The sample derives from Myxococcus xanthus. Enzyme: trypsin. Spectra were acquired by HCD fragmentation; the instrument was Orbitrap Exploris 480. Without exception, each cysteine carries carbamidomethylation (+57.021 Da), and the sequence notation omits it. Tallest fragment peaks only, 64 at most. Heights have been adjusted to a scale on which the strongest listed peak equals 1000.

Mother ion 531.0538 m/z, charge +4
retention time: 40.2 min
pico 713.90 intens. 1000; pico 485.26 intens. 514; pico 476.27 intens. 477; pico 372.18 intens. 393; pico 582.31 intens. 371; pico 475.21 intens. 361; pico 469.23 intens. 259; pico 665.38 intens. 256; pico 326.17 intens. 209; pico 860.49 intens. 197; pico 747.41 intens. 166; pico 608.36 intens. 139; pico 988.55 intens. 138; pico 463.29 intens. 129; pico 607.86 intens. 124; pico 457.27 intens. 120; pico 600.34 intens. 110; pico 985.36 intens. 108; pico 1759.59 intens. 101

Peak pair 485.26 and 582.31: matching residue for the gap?
The residue mass of proline (P) is 97.05, which matches the gap of 97.05.

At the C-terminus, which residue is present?
Lysine, symbol K.

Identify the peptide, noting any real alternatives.
IEEIPLPDLLQLFHTSKK (confidence 99%)

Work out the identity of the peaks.
  326.17 int LPD
  372.18 b3
  457.27 a4
  463.29 y4
  469.23 int EEIP
  476.27 y12(3+)
  485.26 b4
  582.31 b5
  600.34 y5
  607.86 y10(2+)
  608.36 y10(2+) M+1
  665.38 y11(2+)
  713.90 y12(2+)
  747.41 y6
  860.49 y7
  988.55 y8

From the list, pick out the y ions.
y4, y5, y6, y7, y8, y10, y11 and y12.

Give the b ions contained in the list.
b3, b4 and b5.

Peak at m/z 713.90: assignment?
The ion observed at m/z 713.90 is y12(2+). It represents the last 12 residues (PDLLQLFHTSKK), charge 2+.

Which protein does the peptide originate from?
FHA domain-containing protein (BHS09_09525, A0AAE6FXH9), residues 139 to 156 (other genes whose proteins hold it: 1).